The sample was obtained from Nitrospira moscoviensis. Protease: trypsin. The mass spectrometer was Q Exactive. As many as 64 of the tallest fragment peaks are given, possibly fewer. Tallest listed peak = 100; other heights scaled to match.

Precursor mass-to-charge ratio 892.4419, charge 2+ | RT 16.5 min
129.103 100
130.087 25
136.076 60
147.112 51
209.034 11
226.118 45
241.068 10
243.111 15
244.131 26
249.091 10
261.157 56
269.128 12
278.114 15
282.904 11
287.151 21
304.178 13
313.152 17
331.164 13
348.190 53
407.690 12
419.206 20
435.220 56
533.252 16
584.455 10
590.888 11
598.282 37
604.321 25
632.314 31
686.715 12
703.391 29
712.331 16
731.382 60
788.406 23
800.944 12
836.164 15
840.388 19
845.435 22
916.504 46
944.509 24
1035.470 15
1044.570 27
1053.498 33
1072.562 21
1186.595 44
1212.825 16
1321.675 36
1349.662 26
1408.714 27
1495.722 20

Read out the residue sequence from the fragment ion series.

The precursor appears at m/z 892.4419 with charge 2+; its neutral mass is 1782.869 Da.

y-ion series, C-terminus onward, starting at 19.018 (water plus a proton):
y1 147.112: +128.094 = K
y2 261.157: +114.045 = N
y3 348.190: +87.033 = S
y4 435.220: +87.030 = S
y5 598.282: +163.062 = Y
y6 712.331: +114.049 = N
y? 840.388: +128.057 = a mass that would fit Q, or A + G
y? 1053.498: +213.110 = a mass that would fit G + R, or N + V
Subtracting the last y ion from MH+: 730.38 = a gap that this step does not resolve

b series, N-terminal residue first, counted from a proton (1.007):
b2 304.178: +303.171 = a mass that would fit F + R
b3 419.206: +115.028 = D
b4 533.252: +114.046 = N
b5 632.314: +99.062 = V
b6 731.382: +99.068 = V
b7 788.406: +57.024 = G
b8 845.435: +57.029 = G
b9 944.509: +99.074 = V
b? 1072.562: +128.053 = a mass that would fit Q, or A + G
b? 1186.595: +114.033 = N
b? 1349.662: +163.067 = Y

Combined: <303.171>DNVVGGV<128.053>NYSSNK. These steps give only the mass of each gap.

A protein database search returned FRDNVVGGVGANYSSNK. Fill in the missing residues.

303.171 = FR (calculated 303.170)
128.053 = GA (calculated 128.059)
The whole peptide comes to 1782.865 Da, against 1782.869 measured.

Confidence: near certain, 99%
Ion assignments: y1-H2O 129.10, y1-NH3 130.09, imm(Y) 136.08, y1 147.11, GAN internal 243.11, y2-NH3 244.13, y2 261.16, NY internal 278.11, b2-NH3 287.15, b2 304.18, y3-NH3 331.16, y3 348.19, b3 419.21, y4 435.22, b4 533.25, y5 598.28, a5 604.32, b5 632.31, a6 703.39, y6 712.33, b6 731.38, b7 788.41, y8 840.39, b8 845.44, a9 916.50, b9 944.51, y11-H2O 1035.47, y11 1053.50, b11 1072.56, b12 1186.60, a13 1321.68, b13 1349.66